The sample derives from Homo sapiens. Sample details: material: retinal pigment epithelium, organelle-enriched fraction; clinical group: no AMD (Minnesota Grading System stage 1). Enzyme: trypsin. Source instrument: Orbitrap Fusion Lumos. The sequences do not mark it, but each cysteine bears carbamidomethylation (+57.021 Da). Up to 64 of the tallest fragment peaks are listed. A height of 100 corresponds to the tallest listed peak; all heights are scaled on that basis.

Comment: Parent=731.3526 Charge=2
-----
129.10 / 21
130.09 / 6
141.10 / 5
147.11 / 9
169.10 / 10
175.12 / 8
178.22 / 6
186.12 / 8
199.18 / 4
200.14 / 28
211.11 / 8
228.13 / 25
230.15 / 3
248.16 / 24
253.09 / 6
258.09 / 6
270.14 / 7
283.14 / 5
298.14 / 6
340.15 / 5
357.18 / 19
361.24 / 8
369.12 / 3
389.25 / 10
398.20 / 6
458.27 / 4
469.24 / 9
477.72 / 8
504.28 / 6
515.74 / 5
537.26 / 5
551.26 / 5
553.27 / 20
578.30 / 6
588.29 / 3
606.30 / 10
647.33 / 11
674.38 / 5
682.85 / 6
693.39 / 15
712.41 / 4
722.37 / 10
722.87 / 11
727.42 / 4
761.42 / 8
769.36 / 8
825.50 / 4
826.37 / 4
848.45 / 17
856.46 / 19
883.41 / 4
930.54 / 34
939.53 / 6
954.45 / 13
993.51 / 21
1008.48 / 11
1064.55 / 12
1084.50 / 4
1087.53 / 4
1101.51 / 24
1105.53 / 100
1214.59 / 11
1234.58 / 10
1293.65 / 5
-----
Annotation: 175.12 y1 +R; 389.25 y3 +TL; 504.28 y4 +D; 674.38 y6 +AV; 761.42 y7 +S; 848.45 y8 +S; 1008.48 y9 +C; 1105.53 y10 +P; 553.27 y10++; 1234.58 y11 +E; 228.13 b2 +NL; 357.18 b3 +E; 1087.53 y10-H2O; 211.11 b2-NH3; 340.15 b3-NH3; 200.14 a2
Ranked matches: {"NLEPCSSAVDTLR": "99%"}
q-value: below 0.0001; Protein's organism: Homo sapiens; Observed mass: 1460.691 Da